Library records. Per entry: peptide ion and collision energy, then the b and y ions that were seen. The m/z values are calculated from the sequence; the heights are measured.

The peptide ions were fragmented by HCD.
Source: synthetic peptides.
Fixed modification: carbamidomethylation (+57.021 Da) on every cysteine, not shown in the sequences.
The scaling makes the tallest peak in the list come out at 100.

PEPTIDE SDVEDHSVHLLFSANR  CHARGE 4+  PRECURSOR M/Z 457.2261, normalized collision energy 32
* (175.119,19) y1
* (180.603,1) y3²⁺
* (203.066,37) b2
* (224.119,3) y4²⁺
* (289.162,10) y2
* (297.653,3) y5²⁺
* (302.135,2) b3
* (336.146,7) b9³⁺
* (342.135,1) b6²⁺
* (354.195,3) y6²⁺
* (360.199,23) y3
* (385.651,1) b7²⁺
* (411.535,2) b11³⁺
* (427.567,4) y11³⁺
* (431.177,1) b4
* (435.185,2) b8²⁺
* (447.231,64) y4
* (465.909,2) y12³⁺
* (479.267,7) y8²⁺
* (503.715,34) b9²⁺
* (508.923,4) y13³⁺
* (541.946,19) y14³⁺
* (546.204,1) b5
* (551.262,5) b15³⁺
* (560.257,10) b10²⁺
* (572.317,4) y10²⁺
* (580.288,8) y15³⁺
* (594.299,100) y5
* (616.799,3) b11²⁺
* (640.847,10) y11²⁺
* (683.263,3) b6
* (698.360,12) y12²⁺
* (707.383,50) y6
* (733.849,1) b13²⁺
* (762.881,12) y13²⁺
* (769.368,1) b14²⁺
* (770.295,1) b7
* (820.468,16) y7
* (869.364,5) b8
* (957.526,7) y8
* (1006.422,5) b9
* (1056.595,3) y9
* (1119.506,1) b10
* (1143.627,3) y10

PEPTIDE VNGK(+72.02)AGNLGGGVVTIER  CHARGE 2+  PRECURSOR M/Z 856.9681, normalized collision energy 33
* (175.119,13) y1
* (214.119,9) b2
* (271.140,12) b3
* (304.162,11) y2
* (417.246,8) y3
* (471.256,8) b4
* (518.293,20) y4
* (542.293,3) b5
* (598.325,1) b13²⁺
* (599.315,1) b6
* (617.362,13) y5
* (713.358,2) b7
* (716.430,4) y6
* (773.452,8) y7
* (826.442,5) b8
* (830.473,22) y8
* (887.495,100) y9
* (1000.579,38) y10
* (1114.621,20) y11
* (1171.643,79) y12
* (1242.680,79) y13
* (1442.796,4) y14
* (1499.818,8) y15

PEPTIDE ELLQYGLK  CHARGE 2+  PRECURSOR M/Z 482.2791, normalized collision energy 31
* (147.113,46) y1
* (240.644,1) y4²⁺
* (243.134,24) b2
* (260.197,9) y2
* (304.674,1) y5²⁺
* (317.218,32) y3
* (356.218,3) b3
* (361.216,19) y6²⁺
* (417.758,1) y7²⁺
* (480.282,100) y4
* (484.277,1) b4
* (608.340,53) y5
* (647.340,1) b5
* (721.424,70) y6
* (817.445,1) b7
* (834.508,6) y7

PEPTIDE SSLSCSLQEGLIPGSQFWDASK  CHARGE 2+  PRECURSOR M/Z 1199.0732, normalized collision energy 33
* (147.113,2) y1
* (234.145,3) y2
* (288.155,2) b3
* (305.182,4) y3
* (375.187,2) b4
* (420.209,8) y4
* (535.218,2) b5
* (606.288,11) y5
* (735.334,2) b7
* (753.357,9) y6
* (863.393,3) b8
* (881.415,3) y7
* (968.447,4) y8
* (992.435,4) b9
* (1025.469,5) y9
* (1049.457,4) b10
* (1122.521,100) y10
* (1235.605,9) y11
* (1348.690,2) y12
* (1405.711,8) y13
* (1516.731,2) b15
* (1534.754,4) y14